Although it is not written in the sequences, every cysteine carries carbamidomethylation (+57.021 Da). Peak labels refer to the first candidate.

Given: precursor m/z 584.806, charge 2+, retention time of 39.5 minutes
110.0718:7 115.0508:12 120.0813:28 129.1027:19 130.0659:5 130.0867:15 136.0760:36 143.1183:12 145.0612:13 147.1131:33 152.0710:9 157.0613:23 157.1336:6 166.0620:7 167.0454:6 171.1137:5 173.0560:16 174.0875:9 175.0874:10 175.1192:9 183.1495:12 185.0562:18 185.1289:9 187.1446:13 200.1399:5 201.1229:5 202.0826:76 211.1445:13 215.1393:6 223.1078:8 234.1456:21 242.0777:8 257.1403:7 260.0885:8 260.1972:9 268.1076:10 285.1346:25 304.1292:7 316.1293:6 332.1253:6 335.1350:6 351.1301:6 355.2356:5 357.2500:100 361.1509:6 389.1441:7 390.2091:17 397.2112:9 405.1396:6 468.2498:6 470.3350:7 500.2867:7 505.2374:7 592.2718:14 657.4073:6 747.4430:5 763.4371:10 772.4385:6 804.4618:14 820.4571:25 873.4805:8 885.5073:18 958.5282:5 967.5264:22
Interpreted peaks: nothing assigned
Best match: none found
Neutral mass: 1167.597 Da

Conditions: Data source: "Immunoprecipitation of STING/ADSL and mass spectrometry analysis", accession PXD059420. The sample comes from Homo sapiens. Anti-Flag immunoprecipitation with Flag peptide elution, SDS-PAGE with Coomassie staining, in-gel trypsin digestion (GluC for the kinase assay), LC-MS/MS on an Orbitrap Elite. The sample: strain: BT-549; material: cells; genotype: Flag-STING expression; treatment: anti-Flag immunoprecipitation. Enzyme used for proteolysis: trypsin. These are HCD spectra acquired on LTQ Orbitrap Elite.